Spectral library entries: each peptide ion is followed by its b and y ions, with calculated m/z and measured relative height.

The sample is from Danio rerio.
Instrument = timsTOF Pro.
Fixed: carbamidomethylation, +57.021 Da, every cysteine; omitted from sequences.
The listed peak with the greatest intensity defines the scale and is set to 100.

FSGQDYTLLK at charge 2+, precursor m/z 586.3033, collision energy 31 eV
235.108: 62 <b(2)>
260.197: 48 <y(2)>
292.129: 57 <b(3)>
373.281: 76 <y(3)>
420.188: 62 <b(4)>
474.329: 58 <y(4)>
535.215: 23 <b(5)>
637.392: 49 <y(5)>
752.419: 100 <y(6)>
799.326: 15 <b(7)>
880.477: 13 <y(7)>
937.499: 30 <y(8)>
1024.531: 11 <y(9)>

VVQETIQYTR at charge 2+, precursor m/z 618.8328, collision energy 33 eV
276.167: 20 <y(2)>
327.203: 8 <b(3)>
439.230: 63 <y(3)>
456.245: 18 <b(4)>
557.293: 32 <b(5)>
567.289: 100 <y(4)>
680.373: 67 <y(5)>
781.420: 67 <y(6)>
910.463: 39 <y(7)>
1038.521: 70 <y(8)>
1137.590: 24 <y(9)>

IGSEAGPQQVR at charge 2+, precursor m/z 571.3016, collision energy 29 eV
258.145: 31 <b(3)>
274.187: 42 <y(2)>
387.187: 32 <b(4)>
402.246: 17 <y(3)>
458.225: 24 <b(5)>
515.246: 35 <b(6)>
530.305: 32 <y(4)>
627.357: 31 <y(5)>
684.379: 100 <y(6)>
740.357: 7 <b(8)>
755.416: 59 <y(7)>
868.416: 18 <b(9)>
884.458: 42 <y(8)>
967.484: 13 <b(10)>
971.490: 30 <y(9)>
1028.512: 40 <y(10)>